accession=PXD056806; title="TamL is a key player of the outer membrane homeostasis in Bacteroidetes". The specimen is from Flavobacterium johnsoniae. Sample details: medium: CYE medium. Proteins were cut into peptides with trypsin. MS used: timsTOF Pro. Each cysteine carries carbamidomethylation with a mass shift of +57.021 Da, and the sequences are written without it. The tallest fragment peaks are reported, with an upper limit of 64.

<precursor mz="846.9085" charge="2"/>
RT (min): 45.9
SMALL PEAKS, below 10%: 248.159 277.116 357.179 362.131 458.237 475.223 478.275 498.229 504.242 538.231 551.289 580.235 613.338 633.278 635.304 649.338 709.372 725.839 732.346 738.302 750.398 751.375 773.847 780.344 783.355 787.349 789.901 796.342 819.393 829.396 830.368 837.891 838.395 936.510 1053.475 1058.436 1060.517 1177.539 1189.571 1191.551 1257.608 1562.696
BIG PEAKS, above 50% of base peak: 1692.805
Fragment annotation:
- 248.159: y2 +TK
- 613.338: y5 +HDI
- 750.398: y6 +H
- 1060.517: y8 +FY
- 1189.571: y9 +E
- 725.839: y11^2 +NF
- 357.179: b3 +LEN
- 504.242: b4 +F
- 633.278: b5 +E
- 780.344: b6 +F
- 773.847: b12^2
- 1562.696: y12-17
- 837.891: precursor-18^2
- 838.395: precursor-17^2
- 1692.805: precursor
First choice: LENFEFYHHDITK, confident
Elemental formula: C79H109N19O23; Precursor mass error: +4.8 ppm; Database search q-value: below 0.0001; Neutral mass: 1691.802 Da; Order not fixed by the main ion series: L1-E2, H9-I11